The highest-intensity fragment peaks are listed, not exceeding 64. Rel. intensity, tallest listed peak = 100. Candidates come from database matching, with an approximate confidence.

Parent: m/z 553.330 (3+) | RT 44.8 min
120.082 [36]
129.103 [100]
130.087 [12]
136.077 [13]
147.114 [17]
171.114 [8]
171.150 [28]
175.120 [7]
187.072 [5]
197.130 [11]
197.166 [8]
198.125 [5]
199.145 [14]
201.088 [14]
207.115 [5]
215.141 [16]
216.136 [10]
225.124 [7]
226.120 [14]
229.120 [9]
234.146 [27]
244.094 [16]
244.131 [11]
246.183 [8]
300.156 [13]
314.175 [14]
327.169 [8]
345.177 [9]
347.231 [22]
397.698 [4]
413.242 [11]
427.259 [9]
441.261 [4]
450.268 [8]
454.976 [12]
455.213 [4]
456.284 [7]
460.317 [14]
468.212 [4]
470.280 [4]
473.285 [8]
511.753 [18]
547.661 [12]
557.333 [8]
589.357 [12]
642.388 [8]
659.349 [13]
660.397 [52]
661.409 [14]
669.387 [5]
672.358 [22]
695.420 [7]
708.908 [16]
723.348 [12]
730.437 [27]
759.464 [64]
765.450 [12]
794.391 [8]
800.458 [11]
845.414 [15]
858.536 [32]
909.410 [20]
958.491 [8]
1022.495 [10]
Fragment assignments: 147.114 y1+, 234.146 y2+, 347.231 y3+, 460.317 y4+, 589.357 y5+, 660.397 y6+, 759.464 y7+, 858.536 y8+, 708.908 y13++, 765.450 y14++, 456.284 b4+, 557.333 b5+, 672.358 b6+, 800.458 b7+, 450.268 b8++, 129.103 y1-H2O+, 130.087 y1-NH3+, 216.136 y2-H2O+, 642.388 y6-H2O+, 441.261 b8-H2O++, 547.661 p-NH3+++, 300.156 int. VAE, 314.175 int. AEI, 327.169 int. TN[Deamidated]K-H2O, 345.177 int. TN[Deamidated]K, 413.242 int. VAEI, 427.259 int. AEIL
Candidate peptides:
* KIDVTN[Deamidated]KVVAEILSK (90%)
PTMs: deamidation on N6
Chemical formula: C74H132N18O24
Share of listed intensity explained: 56%
Backbone bonds with an ion: 13 of 14
Observed mass: 1656.968 Da
Order not fixed by the main ion series: D3-V4

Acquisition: The sample material stems from Homo sapiens. Enzyme: trypsin. Ions fragmented via HCD.